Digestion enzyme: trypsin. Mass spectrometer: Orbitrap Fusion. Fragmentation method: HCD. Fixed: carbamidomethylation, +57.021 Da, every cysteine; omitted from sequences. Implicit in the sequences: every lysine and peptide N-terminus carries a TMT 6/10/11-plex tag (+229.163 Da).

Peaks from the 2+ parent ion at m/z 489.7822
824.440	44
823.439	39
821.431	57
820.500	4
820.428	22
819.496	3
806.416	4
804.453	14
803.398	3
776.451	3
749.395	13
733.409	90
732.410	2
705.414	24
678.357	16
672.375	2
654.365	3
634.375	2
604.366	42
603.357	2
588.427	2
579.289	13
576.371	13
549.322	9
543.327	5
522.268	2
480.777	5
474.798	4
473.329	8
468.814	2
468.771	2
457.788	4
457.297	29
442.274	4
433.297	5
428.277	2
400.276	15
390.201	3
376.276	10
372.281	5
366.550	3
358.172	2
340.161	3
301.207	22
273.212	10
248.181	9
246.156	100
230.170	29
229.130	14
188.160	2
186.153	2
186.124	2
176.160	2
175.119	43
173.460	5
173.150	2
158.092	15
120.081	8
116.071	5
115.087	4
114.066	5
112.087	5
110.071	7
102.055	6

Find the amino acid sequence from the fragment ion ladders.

The precursor ion at m/z 489.7822 carries charge 2+, so its neutral mass is 977.550 Da.

Reading from the C-terminal end, the y series starts at water plus a proton (19.018):
y1 175.119: +156.101 = R
y2 246.156: +71.037 = A
y4 522.268: +276.112 = a gap (could be E + F, in either order)
y5 579.289: +57.021 = G
y6 678.357: +99.068 = V
Beyond the last y ion, up to the whole peptide (MH+): 300.20 = A with the terminal +229.16

b series | from N-terminus | start H+ (1.007):
b1 301.207: +300.200 = A with the terminal +229.16
b2 400.276: +99.069 = V
b3 457.297: +57.021 = G
b4 604.366: +147.069 = F
b5 733.409: +129.043 = E
b6 804.453: +71.044 = A
Spacing between the final b ion and MH+ minus water: 156.09 = R

The matched peptide is AVGFEAR, calculated mass 977.550 Da.

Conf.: 0.99
Ions assigned: 246.156 is y2+ | 733.409 is b5+ | 175.119 is y1+ | 604.366 is b4+ | 230.170 is cleaved tag | 457.297 is b3+ | 705.414 is a5+ | 301.207 is b1+ | 678.357 is y6+ | 158.092 is y1-NH3+ | 400.276 is b2+ | 804.453 is b6+ | 229.130 is y2-NH3+ | 579.289 is y5+ | 576.371 is a4+ | 273.212 is a1+ | 120.081 is imm(F) | 102.055 is imm(E) | 480.777 is precursor-H2O++ | 112.087 is imm(R-NH3) | 372.281 is a2+ | 776.451 is a6+ | 522.268 is y4+ | 358.172 is y3-NH3+